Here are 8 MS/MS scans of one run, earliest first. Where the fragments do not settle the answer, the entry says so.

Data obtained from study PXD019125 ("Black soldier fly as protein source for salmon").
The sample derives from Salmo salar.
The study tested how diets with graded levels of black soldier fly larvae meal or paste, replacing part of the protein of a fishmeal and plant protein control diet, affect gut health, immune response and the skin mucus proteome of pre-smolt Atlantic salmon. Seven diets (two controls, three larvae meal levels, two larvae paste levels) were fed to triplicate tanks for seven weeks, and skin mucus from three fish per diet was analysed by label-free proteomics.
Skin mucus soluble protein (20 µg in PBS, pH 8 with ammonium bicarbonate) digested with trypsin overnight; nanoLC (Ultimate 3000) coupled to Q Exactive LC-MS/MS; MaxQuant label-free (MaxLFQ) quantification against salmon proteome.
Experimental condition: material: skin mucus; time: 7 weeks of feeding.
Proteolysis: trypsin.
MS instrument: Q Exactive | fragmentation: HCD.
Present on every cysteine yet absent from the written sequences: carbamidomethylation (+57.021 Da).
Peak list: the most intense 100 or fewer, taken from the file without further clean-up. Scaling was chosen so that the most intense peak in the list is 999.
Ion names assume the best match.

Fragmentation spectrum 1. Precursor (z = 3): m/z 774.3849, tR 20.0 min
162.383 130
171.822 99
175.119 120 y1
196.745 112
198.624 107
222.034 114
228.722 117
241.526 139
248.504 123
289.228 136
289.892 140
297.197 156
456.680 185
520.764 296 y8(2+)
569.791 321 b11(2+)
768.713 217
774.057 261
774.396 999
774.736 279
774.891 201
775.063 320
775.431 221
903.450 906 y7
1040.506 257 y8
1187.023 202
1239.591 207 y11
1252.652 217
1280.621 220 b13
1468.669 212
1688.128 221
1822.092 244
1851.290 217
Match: HSADRNSTLVGAAHEELQQTR via the M+1 peak [90%]
Backbone bonds with an ion: 5 of 20 | Neutral mass: 2320.133 Da (M+1 peak)

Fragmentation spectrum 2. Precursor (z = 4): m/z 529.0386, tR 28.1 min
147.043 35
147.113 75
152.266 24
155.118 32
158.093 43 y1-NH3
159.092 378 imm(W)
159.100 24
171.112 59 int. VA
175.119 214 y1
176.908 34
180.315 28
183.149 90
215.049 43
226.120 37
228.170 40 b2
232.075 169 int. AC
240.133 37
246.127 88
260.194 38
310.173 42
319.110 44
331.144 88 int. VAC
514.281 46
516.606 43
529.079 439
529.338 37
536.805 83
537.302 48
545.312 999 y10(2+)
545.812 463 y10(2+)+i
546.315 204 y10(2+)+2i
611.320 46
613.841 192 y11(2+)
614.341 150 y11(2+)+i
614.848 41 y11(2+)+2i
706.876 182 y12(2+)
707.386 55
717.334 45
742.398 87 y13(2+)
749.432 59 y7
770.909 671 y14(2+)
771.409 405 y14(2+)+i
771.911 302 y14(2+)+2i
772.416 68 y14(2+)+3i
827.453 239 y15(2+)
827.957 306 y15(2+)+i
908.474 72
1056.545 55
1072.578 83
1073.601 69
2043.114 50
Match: KVACIGAWHPSRVAFSVAR via the M+1 peak [99%]
Backbone bonds with an ion: 9 of 18 | Neutral mass: 2112.125 Da (M+1 peak)

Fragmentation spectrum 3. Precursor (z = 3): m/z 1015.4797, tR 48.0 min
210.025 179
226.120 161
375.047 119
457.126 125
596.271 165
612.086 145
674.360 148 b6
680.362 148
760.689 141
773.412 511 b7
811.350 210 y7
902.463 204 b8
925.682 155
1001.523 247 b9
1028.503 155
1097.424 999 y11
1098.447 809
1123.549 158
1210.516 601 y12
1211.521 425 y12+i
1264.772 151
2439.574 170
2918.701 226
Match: SLMDKVVEVTNSGCVTIIGGGDTATCCAK via the M+1 peak [90%]
Backbone bonds with an ion: 7 of 28 | Neutral mass: 3043.417 Da (M+1 peak)

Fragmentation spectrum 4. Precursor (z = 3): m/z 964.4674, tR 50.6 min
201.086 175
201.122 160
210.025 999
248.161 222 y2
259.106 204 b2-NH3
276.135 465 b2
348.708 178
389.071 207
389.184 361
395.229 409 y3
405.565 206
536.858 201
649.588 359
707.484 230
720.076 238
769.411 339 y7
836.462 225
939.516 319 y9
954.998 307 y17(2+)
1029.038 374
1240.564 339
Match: FQTEEEAFAWNNEVKQGLSSSIFTK via the M+1 peak [90%]
Backbone bonds with an ion: 6 of 24 | Neutral mass: 2890.380 Da (M+1 peak)

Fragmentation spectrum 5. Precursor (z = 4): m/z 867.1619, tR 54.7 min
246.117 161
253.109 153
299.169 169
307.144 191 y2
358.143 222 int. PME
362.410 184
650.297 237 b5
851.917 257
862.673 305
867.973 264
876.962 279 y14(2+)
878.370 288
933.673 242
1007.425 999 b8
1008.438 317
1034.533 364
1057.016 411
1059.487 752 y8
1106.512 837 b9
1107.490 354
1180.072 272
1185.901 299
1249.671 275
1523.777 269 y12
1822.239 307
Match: KFMQDPMEVFVDDETKLTLHGLQQYYCK via the M+2 peak [85%]; else none of these [15%]
Backbone bonds with an ion: 7 of 27 | Neutral mass: 3464.618 Da (M+2 peak)

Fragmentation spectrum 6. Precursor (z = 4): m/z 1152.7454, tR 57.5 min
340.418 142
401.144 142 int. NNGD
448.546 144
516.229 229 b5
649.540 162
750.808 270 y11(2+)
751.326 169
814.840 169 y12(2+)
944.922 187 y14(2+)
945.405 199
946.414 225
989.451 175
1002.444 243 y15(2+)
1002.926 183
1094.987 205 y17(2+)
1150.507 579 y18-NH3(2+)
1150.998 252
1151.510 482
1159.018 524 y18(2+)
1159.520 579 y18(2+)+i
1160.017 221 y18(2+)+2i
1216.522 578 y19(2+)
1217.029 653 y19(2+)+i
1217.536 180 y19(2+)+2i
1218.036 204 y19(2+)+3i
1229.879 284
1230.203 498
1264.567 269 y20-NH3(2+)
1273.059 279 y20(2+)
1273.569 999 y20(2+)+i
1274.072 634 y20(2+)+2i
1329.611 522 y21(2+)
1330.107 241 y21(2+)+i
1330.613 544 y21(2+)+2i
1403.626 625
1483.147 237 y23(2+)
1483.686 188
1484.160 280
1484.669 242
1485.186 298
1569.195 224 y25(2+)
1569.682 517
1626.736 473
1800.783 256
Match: ATEVDMSWSSFNNGDCFIIDQGKDIFQWCGSECNRFER via the M+2 peak [45%]; else ATEVDMSWSSFNN[Deamidated]GDCFIIDQGKDIFQWCGSECNRFER via the M+1 peak [35%]; else ATEVDMSWSSFN[Deamidated]NGDCFIIDQGKDIFQWCGSECNRFER via the M+1 peak [5%]
Neutral mass: 4606.952 Da (M+2 peak)

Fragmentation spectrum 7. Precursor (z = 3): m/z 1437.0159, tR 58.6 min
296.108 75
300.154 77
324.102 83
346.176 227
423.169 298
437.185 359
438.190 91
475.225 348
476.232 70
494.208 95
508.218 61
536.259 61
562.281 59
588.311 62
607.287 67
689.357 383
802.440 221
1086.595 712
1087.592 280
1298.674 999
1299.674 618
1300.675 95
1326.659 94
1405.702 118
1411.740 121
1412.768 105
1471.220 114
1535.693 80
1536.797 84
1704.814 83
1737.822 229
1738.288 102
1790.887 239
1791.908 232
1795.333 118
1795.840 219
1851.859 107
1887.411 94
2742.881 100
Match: unassigned
Neutral mass: 4308.026 Da

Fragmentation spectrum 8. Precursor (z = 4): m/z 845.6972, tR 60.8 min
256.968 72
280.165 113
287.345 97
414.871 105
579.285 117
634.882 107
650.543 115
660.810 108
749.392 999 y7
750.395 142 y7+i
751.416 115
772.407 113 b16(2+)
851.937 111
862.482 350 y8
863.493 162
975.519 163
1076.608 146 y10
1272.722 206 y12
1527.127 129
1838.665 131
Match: DAAGQKGTGKWTAISALEYGTPVTLIGEAVFAR via the M+1 peak [60%]; else none of these [40%]
Neutral mass: 3378.760 Da (M+1 peak)